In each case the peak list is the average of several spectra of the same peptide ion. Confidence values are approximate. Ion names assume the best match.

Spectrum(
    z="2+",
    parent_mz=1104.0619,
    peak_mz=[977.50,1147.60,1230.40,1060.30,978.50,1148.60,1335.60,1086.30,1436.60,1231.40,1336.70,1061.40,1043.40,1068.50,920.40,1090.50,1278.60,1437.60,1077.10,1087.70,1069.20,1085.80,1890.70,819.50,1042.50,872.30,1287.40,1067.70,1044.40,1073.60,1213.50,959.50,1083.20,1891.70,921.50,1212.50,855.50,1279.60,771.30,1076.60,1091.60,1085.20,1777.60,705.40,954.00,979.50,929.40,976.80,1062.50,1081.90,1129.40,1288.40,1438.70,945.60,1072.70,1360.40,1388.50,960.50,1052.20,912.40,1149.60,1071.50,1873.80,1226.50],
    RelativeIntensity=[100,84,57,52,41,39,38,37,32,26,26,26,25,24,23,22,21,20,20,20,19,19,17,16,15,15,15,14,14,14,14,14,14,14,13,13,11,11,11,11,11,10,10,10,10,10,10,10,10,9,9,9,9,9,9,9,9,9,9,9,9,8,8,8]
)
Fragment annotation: 705.40 is y6; 819.50 is y7 +N; 920.40 is y8 +T; 977.50 is y9 +G; 1090.50 is y10 +I; 1147.60 is y11 +G; 1278.60 is y12 +M; 1335.60 is y13 +G; 1436.60 is y14 +T; 954.00 is y18++; 771.30 is b6; 872.30 is b7 +T; 929.40 is b8 +G; 1060.30 is b9 +M; 1230.40 is b11 +GI; 1287.40 is b12 +G; 1388.50 is b13 +T; 1777.60 is b16 +NFQ; 1890.70 is b17 +L; 959.50 is y9-H2O; 912.40 is b8-NH3; 1042.50 is b9-H2O; 1043.40 is b9-NH3; 1212.50 is b11-H2O; 1213.50 is b11-NH3; 1873.80 is b17-NH3; 921.50 is y8 isotope; 960.50 is y9-H2O isotope; 978.50 is y9 isotope; 1044.40 is b9-NH3 isotope; 1061.40 is b9 isotope; 1091.60 is y10 isotope; 1148.60 is y11 isotope; 1231.40 is b11 isotope; 1279.60 is y12 isotope; 1288.40 is b12 isotope; 1336.70 is y13 isotope; 1437.60 is y14 isotope; 1891.70 is b17 isotope
Possible identities:
- NWIEEVTGMGIGTNFQLGLK, probability 99%
Explained intensity: 73%; Cleavages seen: 12 of 19; Source protein: Calponin-3 (Cnn3, P37397); Organism: Rattus norvegicus; Residues whose order the peaks leave open: N1-W2, I3-V6, F15-Q16, G18-K20

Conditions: The biological source of the sample is Rattus norvegicus. Fragmented by CID. MS2 resolution: low (0.5 m/z tolerance).